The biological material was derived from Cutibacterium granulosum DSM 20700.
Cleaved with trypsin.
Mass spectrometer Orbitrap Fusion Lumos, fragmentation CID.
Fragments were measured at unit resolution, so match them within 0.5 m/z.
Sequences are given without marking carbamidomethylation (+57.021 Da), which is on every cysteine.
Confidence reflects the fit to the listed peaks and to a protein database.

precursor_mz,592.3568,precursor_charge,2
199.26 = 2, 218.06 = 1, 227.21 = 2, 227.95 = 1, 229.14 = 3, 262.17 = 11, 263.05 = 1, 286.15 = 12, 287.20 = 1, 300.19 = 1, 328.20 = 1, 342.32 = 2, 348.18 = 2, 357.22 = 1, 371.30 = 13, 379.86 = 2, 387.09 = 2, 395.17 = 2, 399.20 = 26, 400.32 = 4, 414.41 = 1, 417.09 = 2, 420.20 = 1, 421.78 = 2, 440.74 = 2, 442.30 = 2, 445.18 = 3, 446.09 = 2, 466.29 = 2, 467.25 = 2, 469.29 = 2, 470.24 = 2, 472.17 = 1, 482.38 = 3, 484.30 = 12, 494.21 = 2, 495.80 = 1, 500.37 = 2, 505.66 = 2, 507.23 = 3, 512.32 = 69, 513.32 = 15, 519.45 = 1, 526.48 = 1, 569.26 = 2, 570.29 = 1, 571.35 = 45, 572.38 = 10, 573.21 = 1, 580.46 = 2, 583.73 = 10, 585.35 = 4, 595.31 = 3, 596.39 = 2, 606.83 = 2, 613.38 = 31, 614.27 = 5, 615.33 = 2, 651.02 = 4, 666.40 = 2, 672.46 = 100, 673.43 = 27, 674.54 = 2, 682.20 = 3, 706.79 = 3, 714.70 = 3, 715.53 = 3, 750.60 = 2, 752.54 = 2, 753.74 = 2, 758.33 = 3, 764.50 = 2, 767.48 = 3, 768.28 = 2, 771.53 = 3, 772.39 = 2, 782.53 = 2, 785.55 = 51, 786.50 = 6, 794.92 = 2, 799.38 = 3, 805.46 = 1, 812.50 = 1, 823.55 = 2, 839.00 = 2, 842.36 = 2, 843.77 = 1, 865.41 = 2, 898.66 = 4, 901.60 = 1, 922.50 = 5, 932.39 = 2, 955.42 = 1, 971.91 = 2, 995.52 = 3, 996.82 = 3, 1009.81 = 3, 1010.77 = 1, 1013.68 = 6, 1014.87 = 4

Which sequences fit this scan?
GLDLITPLVSR, 0.99

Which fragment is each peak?
y2 (262.17), b3 (286.15), a4 (371.30), b4 (399.20), b4 iso1 (400.32), a5 (484.30), b5 (512.32), b5 iso1 (513.32), y5 (571.35), y5 iso1 (572.38), a6 (585.35), b6-H2O (595.31), b6-H2O iso1 (596.39), b6 (613.38), b6 iso1 (614.27), y6 (672.46), y6 iso1 (673.43), y7-H2O (767.48), y7 (785.55), y7 iso1 (786.50), y8 (898.66), b9 (922.50), y9-H2O (995.52), y9 (1013.68), y9 iso1 (1014.87)